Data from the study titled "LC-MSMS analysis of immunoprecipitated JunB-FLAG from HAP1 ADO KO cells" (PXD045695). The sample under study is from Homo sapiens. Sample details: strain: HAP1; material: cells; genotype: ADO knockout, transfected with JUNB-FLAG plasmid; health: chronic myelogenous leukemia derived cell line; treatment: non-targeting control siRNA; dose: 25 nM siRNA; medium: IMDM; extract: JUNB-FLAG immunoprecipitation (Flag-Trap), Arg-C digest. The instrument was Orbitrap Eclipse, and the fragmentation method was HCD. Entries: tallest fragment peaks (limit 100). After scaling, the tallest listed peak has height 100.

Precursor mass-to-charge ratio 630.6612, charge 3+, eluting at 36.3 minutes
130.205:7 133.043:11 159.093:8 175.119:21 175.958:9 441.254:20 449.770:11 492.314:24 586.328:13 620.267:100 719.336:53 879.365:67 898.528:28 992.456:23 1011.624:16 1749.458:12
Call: IRKLC[Carbamidomethyl]LNIC[Carbamidomethyl]VGESGDR (very likely)
Formula: C77H136N26O25S2; Calculated monoisotopic mass: 1888.9611 Da; Share of listed intensity explained: 86%; Bond coverage: 5 of 15; Protein's organism: Homo sapiens; Precursor neutral mass: 1888.962 Da; Order not fixed by the main ion series: I1-N7, G11-D15
Annotation:
| m/z | ion |
|---|---|
| 620.27 | y6 |
| 879.37 | y8 |
| 719.34 | y7 |
| 898.53 | b7 |
| 992.46 | y9 |
| 175.12 | y1 |
| 441.25 | b7-NH3++ |
| 1011.62 | b8 |
| 586.33 | b9++ |
| 133.04 | imm. C(cam) |
| 449.77 | b7++ |